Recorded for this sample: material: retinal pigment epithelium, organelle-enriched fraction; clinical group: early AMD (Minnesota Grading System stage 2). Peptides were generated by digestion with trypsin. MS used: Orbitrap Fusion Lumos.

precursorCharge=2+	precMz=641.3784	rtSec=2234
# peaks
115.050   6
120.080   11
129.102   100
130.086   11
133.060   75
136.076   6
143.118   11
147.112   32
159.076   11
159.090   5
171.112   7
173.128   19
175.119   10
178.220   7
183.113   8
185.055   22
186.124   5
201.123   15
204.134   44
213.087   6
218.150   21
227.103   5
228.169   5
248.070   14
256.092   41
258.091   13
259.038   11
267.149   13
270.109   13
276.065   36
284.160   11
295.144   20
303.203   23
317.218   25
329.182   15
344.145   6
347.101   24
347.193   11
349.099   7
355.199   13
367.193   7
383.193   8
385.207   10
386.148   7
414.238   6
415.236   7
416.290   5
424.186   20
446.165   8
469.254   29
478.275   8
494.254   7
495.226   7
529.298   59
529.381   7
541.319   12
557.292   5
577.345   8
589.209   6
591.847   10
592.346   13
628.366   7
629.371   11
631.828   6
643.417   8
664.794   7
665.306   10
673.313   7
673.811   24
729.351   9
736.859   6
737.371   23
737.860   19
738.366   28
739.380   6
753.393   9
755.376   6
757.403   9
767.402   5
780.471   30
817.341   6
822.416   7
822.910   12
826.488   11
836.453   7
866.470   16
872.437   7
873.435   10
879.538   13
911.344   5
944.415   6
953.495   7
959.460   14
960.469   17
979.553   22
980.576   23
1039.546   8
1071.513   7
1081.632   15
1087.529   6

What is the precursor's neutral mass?
Using (m/z − 1.00728) × 2, the mass is 1280.742 Da.

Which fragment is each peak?
129.102 y1-18, 204.134 y2, 147.112 y1, 780.471 y7, 303.203 y3, 980.576 y9, 979.553 b9, 173.128 a2, 866.470 b8, 201.123 b2, 1081.632 y10, 879.538 y8, 592.346 y11^2 isotope, 541.319 y10^2, 284.160 b3-18, 130.086 y1-17, 385.207 b4-18, 591.847 y11^2, 753.393 b7, 643.417 y6, 183.113 b2-18, 478.275 internal HNII, 416.290 y4, 186.124 y2-18

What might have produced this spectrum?
VTTTVHNIIVGK
Assignment confidence: 99%
Apparently also in the isolation window: DC[+57.0215]AVKPC[+57.0215]QSDEVPDGIK, charge 3, m/z 639.96; its peaks: 276.065 b2, 317.218 y3, 347.101 b3, 529.298 y5, 628.366 y6, 757.403 y7, 872.437 y8, 959.460 y9, 1087.529 y10